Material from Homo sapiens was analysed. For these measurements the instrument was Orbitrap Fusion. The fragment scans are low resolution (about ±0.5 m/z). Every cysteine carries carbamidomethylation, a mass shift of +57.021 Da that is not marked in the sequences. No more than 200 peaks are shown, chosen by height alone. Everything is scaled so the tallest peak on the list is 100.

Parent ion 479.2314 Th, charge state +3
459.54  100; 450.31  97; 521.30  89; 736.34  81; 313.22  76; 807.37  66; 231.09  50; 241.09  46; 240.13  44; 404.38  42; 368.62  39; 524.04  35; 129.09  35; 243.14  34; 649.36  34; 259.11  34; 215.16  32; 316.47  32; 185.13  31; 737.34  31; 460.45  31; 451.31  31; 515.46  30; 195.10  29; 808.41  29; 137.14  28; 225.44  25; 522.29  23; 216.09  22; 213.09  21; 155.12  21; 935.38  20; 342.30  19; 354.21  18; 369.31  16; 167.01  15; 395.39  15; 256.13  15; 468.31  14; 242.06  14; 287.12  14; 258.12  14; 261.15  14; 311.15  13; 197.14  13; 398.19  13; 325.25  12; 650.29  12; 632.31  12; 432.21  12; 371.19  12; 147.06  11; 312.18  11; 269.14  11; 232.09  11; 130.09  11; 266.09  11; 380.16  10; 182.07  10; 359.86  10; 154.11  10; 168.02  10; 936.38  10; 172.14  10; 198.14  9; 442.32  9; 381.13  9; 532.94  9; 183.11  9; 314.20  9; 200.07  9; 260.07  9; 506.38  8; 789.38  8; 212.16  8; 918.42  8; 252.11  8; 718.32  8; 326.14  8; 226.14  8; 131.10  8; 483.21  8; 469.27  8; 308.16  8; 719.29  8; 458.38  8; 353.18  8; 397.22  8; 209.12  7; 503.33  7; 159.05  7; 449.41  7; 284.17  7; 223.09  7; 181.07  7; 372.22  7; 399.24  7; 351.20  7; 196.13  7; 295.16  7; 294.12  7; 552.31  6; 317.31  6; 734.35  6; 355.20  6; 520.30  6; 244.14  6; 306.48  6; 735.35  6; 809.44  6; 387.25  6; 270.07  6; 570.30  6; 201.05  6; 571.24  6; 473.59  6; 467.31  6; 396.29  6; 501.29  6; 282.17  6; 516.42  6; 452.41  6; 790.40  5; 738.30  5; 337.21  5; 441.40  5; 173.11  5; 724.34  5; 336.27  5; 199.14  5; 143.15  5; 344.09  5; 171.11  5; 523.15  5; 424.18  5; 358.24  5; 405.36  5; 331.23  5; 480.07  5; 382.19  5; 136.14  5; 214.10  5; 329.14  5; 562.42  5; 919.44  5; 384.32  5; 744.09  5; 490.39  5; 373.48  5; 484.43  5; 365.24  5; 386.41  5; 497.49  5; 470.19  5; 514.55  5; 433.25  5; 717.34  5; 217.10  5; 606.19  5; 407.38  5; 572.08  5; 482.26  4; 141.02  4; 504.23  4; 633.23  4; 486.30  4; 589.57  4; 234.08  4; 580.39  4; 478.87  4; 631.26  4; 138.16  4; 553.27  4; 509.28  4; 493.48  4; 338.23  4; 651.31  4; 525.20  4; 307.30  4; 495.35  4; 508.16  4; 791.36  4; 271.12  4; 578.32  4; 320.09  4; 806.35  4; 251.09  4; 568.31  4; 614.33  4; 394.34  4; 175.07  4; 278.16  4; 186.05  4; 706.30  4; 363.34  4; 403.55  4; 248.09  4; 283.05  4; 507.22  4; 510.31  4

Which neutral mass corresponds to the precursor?
1434.672 Da, which is the difference m/z − 1.00728 multiplied by 3.

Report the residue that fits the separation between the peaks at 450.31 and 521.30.
The spacing of 70.99 matches alanine (A), whose residue mass is 71.04.

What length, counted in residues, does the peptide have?
Residues: 13.

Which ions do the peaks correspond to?
* 185.13 = y1
* 256.13 = y2
* 313.22 = y3
* 450.31 = y4
* 521.30 = y5
* 649.36 = y6
* 325.25 = y6²⁺
* 736.34 = y7
* 368.62 = y7²⁺
* 807.37 = y8
* 404.38 = y8²⁺
* 468.31 = y9²⁺
* 532.94 = y10²⁺
* 259.11 = b2
* 501.29 = b4
* 432.21 = y4-H2O
* 241.09 = b2-H2O
* 354.21 = b3-H2O
* 231.09 = a2
* 355.20 = b3-H2O M+1
* 451.31 = y4 M+1
* 522.29 = y5 M+1
* 650.29 = y6 M+1
* 737.34 = y7 M+1
* 808.41 = y8 M+1

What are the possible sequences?
EELEQASQAHGAR(+10.01), high

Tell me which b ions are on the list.
b2 and b4.